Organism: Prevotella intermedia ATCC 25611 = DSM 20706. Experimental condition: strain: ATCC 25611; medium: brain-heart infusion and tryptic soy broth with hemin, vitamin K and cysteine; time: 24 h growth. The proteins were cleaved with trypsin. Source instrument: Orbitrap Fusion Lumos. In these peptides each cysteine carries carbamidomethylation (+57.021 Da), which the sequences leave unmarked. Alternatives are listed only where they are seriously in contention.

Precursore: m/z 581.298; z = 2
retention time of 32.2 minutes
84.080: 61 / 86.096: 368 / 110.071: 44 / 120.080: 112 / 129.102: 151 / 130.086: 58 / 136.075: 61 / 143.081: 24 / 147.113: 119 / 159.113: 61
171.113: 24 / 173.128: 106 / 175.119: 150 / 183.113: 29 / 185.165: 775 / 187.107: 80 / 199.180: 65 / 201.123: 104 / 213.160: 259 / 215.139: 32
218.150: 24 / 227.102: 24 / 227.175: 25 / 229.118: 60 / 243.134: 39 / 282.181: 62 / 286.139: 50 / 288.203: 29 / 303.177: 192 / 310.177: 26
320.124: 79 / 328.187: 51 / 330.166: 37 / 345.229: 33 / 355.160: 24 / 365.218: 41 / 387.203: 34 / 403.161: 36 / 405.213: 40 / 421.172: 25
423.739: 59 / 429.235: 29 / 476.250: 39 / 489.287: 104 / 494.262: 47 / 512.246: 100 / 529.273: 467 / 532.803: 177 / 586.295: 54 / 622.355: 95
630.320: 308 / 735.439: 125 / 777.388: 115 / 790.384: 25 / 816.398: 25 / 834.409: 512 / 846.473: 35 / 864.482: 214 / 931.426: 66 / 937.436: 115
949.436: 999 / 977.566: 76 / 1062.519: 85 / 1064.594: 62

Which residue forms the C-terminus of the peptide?
R, that is, arginine.

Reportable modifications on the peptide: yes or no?
Modifications to report: none.

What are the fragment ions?
imm(L/I) 86.096 | imm(F) 120.080 | y1 175.119 | a2 185.165 | int LD-CO 201.123 | b2 213.160 | int PE 227.102 | int LD 229.118 | int LDG 286.139 | y2 303.177 | b3-H2O 310.177 | int DGF 320.124 | b3 328.187 | int PEQ 355.160 | int DGFT 421.172 | y4-NH3 512.246 | y4 529.273 | y5 630.320 | y6 777.388 | y7-H2O 816.398 | y7 834.409 | y8-H2O 931.426 | y8 949.436 | y9 1062.519

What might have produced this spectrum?
1) VLDGFTPEQR (secure)

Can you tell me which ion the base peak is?
The signal at m/z 949.436 is annotated y8: the last 8 residues (DGFTPEQR), charge 1+.

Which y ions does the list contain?
y1, y2, y4, y5, y6, y7, y8 and y9.

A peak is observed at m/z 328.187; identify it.
It is b3 at m/z 328.187: the first 3 residues (VLD), charge 1+.

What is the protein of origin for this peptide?
Metalloendopeptidase PepO (CLI71_04170, A0A0S3UJX5), residues 598 to 607 (other genes whose proteins hold it: 8).